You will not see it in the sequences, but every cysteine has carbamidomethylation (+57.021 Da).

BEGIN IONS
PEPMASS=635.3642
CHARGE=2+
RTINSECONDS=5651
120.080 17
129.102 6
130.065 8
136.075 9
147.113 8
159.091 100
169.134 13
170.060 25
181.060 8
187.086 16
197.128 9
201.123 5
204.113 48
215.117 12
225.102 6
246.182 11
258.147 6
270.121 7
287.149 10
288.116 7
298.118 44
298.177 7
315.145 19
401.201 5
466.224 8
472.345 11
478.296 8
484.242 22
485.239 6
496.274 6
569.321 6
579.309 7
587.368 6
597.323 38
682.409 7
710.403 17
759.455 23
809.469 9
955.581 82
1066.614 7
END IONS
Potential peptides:
  WQPVTADLIVK - confident
Monoisotopic mass: 1268.7129 Da
Error: +0.8 ppm
Bonds covered: 6 of 10
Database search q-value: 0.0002
Protein's organism: Homo sapiens
Ions assigned: 129.102 -> y1-H2O+, 147.113 -> y1+, 159.091 -> immonium W, 169.134 -> internal PV-CO, 197.128 -> internal PV, 201.123 -> internal VT, 246.182 -> y2+, 287.149 -> a2+, 288.116 -> internal TAD, 298.118 -> b2-NH3+, 298.177 -> internal PVT, 315.145 -> b2+, 401.201 -> internal TADL, 472.345 -> y4+, 478.296 -> y9++, 484.242 -> internal PVTAD, 587.368 -> y5+, 597.323 -> internal PVTADL, 759.455 -> y7+, 955.581 -> y9+, 1066.614 -> y10-NH3+

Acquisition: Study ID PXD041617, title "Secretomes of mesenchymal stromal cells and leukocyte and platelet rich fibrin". Organism(s): Homo sapiens. The study compares the secreted proteome of human bone marrow mesenchymal stromal cells with that of leukocyte- and platelet-rich fibrin, an established growth-factor therapy, in the context of wound healing and regeneration. Conditioned media from three donors per group were analysed by label-free quantitative proteomics, with an additional pooled sample per group. Recorded for this sample: material: L-PRF conditioned medium; extract: conditioned medium, 3 kDa ultrafiltration. Protein digestion was performed with trypsin. MS/MS on LTQ Orbitrap Elite, fragmentation by HCD.